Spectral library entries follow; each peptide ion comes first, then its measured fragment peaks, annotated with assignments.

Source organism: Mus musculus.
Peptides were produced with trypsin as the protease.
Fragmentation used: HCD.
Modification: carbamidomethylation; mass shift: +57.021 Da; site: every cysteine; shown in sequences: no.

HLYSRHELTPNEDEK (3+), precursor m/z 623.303
101.1078 [6] [immonium K]
102.0554 [10] [immonium E]
110.0716 [100] [immonium H]
122.8119 [7]
129.1024 [35] [y1-H2O]
130.0864 [15] [y1-NH3]
135.8724 [15]
135.8770 [7]
136.0759 [10] [immonium Y]
139.1398 [6]
142.6265 [7]
147.1130 [34] [y1]
157.3613 [8]
171.1495 [11]
187.5155 [7]
209.6732 [7]
211.1060 [7]
212.0923 [7]
212.1034 [10] [int. PN]
223.1555 [54] [a2]
251.1500 [43] [b2]
252.5461 [7]
258.1445 [16] [y2-H2O]
268.4989 [7]
276.1546 [14] [y2]
333.7584 [8]
391.1825 [8] [y3]
404.6422 [9]
456.1731 [11] [int. PNED]
520.2264 [8] [y4]
731.3187 [8] [y6]
809.3753 [10] [y13(2+)]
923.4371 [8] [b7]
1079.1632 [8]
1832.7010 [8]
1884.5679 [9]
Chance of being right: 99%

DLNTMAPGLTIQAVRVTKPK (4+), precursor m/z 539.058
101.0713 [11] [immonium Q]
101.1077 [6] [immonium K]
102.0554 [19]
104.0532 [27] [immonium M]
110.0715 [17]
120.0810 [34]
127.0866 [6]
129.0659 [10]
129.1024 [99] [y1-H2O]
130.0652 [8]
130.0864 [24] [y1-NH3]
131.1182 [12]
136.0757 [30]
141.1021 [11]
143.1180 [57]
147.1128 [39] [y1]
155.0814 [32]
157.0972 [7]
158.0966 [6]
159.0764 [17]
159.0918 [8]
167.0557 [8]
169.0974 [6]
171.0763 [6]
171.1128 [24]
183.1129 [9]
183.1493 [6]
185.1650 [10]
187.0713 [4]
187.1442 [29]
188.1029 [9]
198.0874 [16]
199.1808 [3]
201.1234 [100] [a2]
204.1340 [6]
205.1006 [7]
213.1598 [6]
215.1393 [14]
216.0979 [20]
225.1231 [6]
226.1550 [23] [y2-H2O]
228.1341 [7]
229.1181 [19] [b2]
233.0953 [7]
240.1702 [7]
242.1498 [18]
243.1341 [8]
244.1655 [74] [y2]
254.1499 [7] [int. GLT-H2O]
260.1971 [4]
268.1648 [13] [int. PGL]
272.1599 [4] [int. GLT]
275.2082 [11]
299.0616 [19]
301.0577 [21]
313.1869 [9] [int. IQA]
329.1277 [7] [int. NTM-H2O]
343.1609 [6] [b3]
346.9734 [4]
347.1378 [6] [int. NTM]
351.2033 [11]
369.2142 [10] [int. PGLT]
417.0342 [6]
426.1983 [10] [b4-H2O]
444.2088 [8] [b4]
449.7948 [3] [y8(2+)]
482.2234 [7]
493.2617 [6]
497.3110 [10]
503.3147 [9] [y14(3+)]
504.8178 [3] [y9-H2O(2+)]
513.8248 [21] [y9(2+)]
517.7574 [10]
557.2388 [6] [b5-H2O]
570.3674 [19] [y10(2+)]
600.4420 [5]
611.8857 [6] [y11-H2O(2+)]
620.8881 [22] [y11(2+)]
632.8916 [6]
655.4263 [3]
658.3240 [7]
677.4310 [7] [y12(2+)]
696.9354 [4] [y13-H2O(2+)]
705.9429 [20] [y13(2+)]
723.3818 [6]
728.4769 [4] [y6]
745.4633 [9] [y14-H2O(2+)]
754.4700 [23] [y14(2+)]
783.4819 [10]
827.5462 [7] [y7]
832.4446 [8] [b16-NH3(2+)]
896.5657 [7]
898.5795 [3] [y8]
997.6082 [14]
1026.6420 [11] [y9]
1034.5049 [21]
1133.5698 [7]
1167.7200 [13]
1204.6165 [8]
1264.7667 [7]
Chance of being right: 99%

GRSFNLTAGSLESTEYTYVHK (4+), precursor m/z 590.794
102.0555 [16] [immonium E]
110.0717 [46] [immonium H]
117.0225 [3]
120.0810 [29] [immonium F]
126.7790 [3]
127.0870 [3]
129.1024 [19] [y1-H2O]
130.0865 [14] [y1-NH3]
135.5192 [6]
136.0759 [49] [immonium Y]
145.0973 [18] [int. TA-CO]
145.6349 [3]
147.1131 [21] [y1]
152.1073 [11]
155.1182 [5]
156.0767 [14]
161.0923 [3] [int. ST-CO]
164.1359 [3]
171.0768 [7] [int. ST-H2O]
173.0924 [13] [int. TA]
173.1287 [32] [int. SL-CO]
183.1132 [5] [int. SL-H2O]
189.0866 [3] [int. ST]
190.2028 [3]
197.1036 [15] [b2-NH3]
197.1293 [3] [int. LT-H2O]
198.0877 [6] [int. AGS-H2O]
201.1234 [18] [int. SL]
207.1128 [12]
210.6218 [6]
212.1394 [3]
214.1302 [13] [b2]
215.1389 [15] [int. LT]
216.0979 [16] [int. AGS]
231.0975 [6] [int. TE]
236.6187 [5]
237.1241 [3] [int. YT-CO]
237.1351 [17] [int. VH]
240.1344 [25] [int. GSL-H2O]
243.1342 [13] [int. LE]
244.6526 [5]
247.1081 [6] [int. YT-H2O]
248.1507 [5]
258.1453 [6] [int. GSL]
264.0966 [3]
265.1179 [7] [int. YT]
266.1491 [4]
266.1614 [41] [y2-H2O]
281.6415 [3] [b5(2+)]
282.1083 [6]
283.1766 [12]
284.1578 [5]
284.1719 [67] [y2]
300.1192 [6]
301.1870 [4]
312.1544 [5] [int. SLE-H2O]
315.6715 [38]
324.1826 [11] [y5(2+)]
329.6697 [5] [b6-NH3(2+)]
330.1662 [6] [int. SLE]
365.2289 [3] [y3-H2O]
365.7029 [12]
366.1983 [5]
371.1871 [5]
379.7016 [5] [b7-H2O(2+)]
380.1945 [4] [b7-NH3(2+)]
383.2408 [22] [y3]
388.7055 [5] [b7(2+)]
401.2220 [6]
420.2352 [5] [a4]
428.1832 [3] [int. YTY]
448.2307 [13] [b4]
459.7259 [4]
465.2582 [4]
534.2778 [16] [a5]
545.2496 [3] [b5-NH3]
546.3057 [11] [y4]
562.2737 [100] [b5]
647.3596 [66] [a6]
658.3315 [3] [b6-NH3]
663.3192 [4]
675.3580 [32] [b6]
682.3132 [3]
748.4058 [4] [a7]
758.3922 [14] [b7-H2O]
776.4030 [6] [b7]
792.4040 [3] [y6-H2O]
810.4142 [28] [y6]
859.8901 [3]
921.3282 [3]
939.4565 [13] [y7]
973.4828 [11] [b10-H2O]
1040.5048 [4] [y8]
1084.4835 [3]
1127.5314 [13] [y9]
1256.5688 [11]
1313.8422 [3]
1574.4414 [4]
1646.0513 [3]
1889.3075 [4]
Chance of being right: 99%

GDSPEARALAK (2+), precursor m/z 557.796
101.0715 [1]
102.0554 [2] [immonium E]
107.0492 [2]
110.0715 [4]
119.0496 [4]
120.0808 [4]
127.0503 [7]
128.0708 [1]
129.1024 [33] [y1-H2O]
130.0863 [24] [y1-NH3]
135.1223 [5]
135.1584 [1]
135.1647 [1]
136.0757 [100]
136.1068 [1]
143.0813 [1]
143.1177 [2]
145.0606 [5] [a2]
146.4208 [1]
147.0440 [6]
147.1127 [24] [y1]
153.1327 [4]
157.0972 [4]
167.8414 [1]
169.0968 [1]
171.0764 [2]
173.0557 [13] [b2]
175.0715 [1]
179.1176 [1]
185.0922 [4]
186.1234 [1]
187.1075 [4]
197.1287 [1]
199.1075 [2]
200.1395 [4] [y2-H2O]
201.1233 [2] [y2-NH3]
202.0862 [5]
209.0919 [2]
217.0811 [2]
218.1498 [12] [y2]
220.0969 [1]
223.3976 [1]
226.1182 [9]
227.0664 [1]
227.1026 [5]
228.1338 [1]
243.1454 [2]
244.1285 [2]
245.0766 [8]
260.0872 [2] [b3]
261.1554 [17]
263.9691 [1]
265.1182 [25]
266.1616 [1]
293.1125 [5]
296.1228 [1]
305.6861 [2]
355.2048 [1]
356.1081 [2]
358.1602 [1]
374.1189 [4]
374.2395 [5]
393.1892 [1]
412.2642 [1] [int. ARAL]
419.7420 [2] [y8-NH3(2+)]
428.2555 [31] [y8(2+)]
437.2130 [1]
444.2084 [1]
471.7713 [20] [y9(2+)]
483.3015 [1]
489.3037 [2]
501.3141 [2]
503.2845 [1]
508.1520 [1]
610.3654 [2]
611.3960 [1]
612.3082 [2]
618.3084 [11]
629.4089 [12] [y6]
638.3613 [2] [int. PEARAL]
681.4051 [1]
709.3965 [5]
725.3932 [4]
727.4056 [5]
729.3425 [2]
740.4393 [4] [y7-H2O]
747.3504 [6]
748.3562 [7]
758.4524 [11] [y7]
768.4360 [4]
796.4289 [5]
838.4847 [1] [y8-NH3]
855.5041 [20] [y8]
869.4470 [4] [a9]
897.4376 [2] [b9]
902.8109 [1]
940.4792 [5] [a10]
942.5378 [4] [y9]
968.4788 [5] [b10]
1143.6716 [1]
Chance of being right: 99%